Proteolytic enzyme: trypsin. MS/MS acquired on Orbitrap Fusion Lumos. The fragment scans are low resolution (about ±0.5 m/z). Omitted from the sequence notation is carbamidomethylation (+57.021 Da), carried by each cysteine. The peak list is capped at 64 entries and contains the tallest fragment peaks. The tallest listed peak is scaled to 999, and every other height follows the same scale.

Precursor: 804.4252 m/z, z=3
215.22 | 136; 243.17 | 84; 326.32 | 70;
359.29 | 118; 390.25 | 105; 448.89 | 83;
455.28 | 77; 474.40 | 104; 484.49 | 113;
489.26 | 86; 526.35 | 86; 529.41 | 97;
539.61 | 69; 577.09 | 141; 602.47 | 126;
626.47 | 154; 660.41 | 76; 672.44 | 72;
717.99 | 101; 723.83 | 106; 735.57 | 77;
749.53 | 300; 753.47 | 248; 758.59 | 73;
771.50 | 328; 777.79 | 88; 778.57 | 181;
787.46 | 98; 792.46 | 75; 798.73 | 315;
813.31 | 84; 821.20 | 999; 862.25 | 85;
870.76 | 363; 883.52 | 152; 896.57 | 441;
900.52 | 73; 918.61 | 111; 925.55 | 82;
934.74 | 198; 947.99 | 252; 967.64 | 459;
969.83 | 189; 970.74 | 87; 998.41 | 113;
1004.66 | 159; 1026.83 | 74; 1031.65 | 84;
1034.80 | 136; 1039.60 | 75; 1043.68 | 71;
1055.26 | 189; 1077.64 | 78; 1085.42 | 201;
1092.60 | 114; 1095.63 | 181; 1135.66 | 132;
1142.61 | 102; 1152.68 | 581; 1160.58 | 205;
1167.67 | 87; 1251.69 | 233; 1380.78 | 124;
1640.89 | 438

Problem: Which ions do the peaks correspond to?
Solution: y3 +LAR at 359.29, y4 +D at 474.40, y5 +K at 602.47, y6 +F at 749.53, y7 +F at 896.57, y7(2+) at 448.89, y8 +A at 967.64, y8(2+) at 484.49, y9 +Q at 1095.63, y10 +G at 1152.68, y10(2+) at 577.09, y11 +V at 1251.69, y11(2+) at 626.47, y12 +E at 1380.78, y14 +PY at 1640.89, y14(2+) at 821.20, y15(2+) +V at 870.76, y16(2+) +K at 934.74, y18(2+) +EA at 1034.80, y19(2+) +T at 1085.42, y19(3+) at 723.83, b2 +EL at 243.17, b6 at 672.44, b7 +V at 771.50, b9 +PY at 1031.65, b10 +E at 1160.58, b14(2+) at 758.59, b17(2+) +FFK at 969.83, y9-H2O at 1077.64, y10-NH3 at 1135.66, y16-H2O(2+) at 925.55, b3-H2O at 326.32, b4-H2O at 455.28, b5-H2O at 526.35, b7-H2O at 753.47, b10-H2O at 1142.61, a2 at 215.22, parent-H2O(3+) at 798.73

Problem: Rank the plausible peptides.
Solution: ELTEAKVPYEVGQAFFKDLAR
Conf.: very high

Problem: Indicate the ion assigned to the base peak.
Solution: What appears at m/z 821.20 is y14(2+), namely the last 14 residues (PYEVGQAFFKDLAR), charge 2+.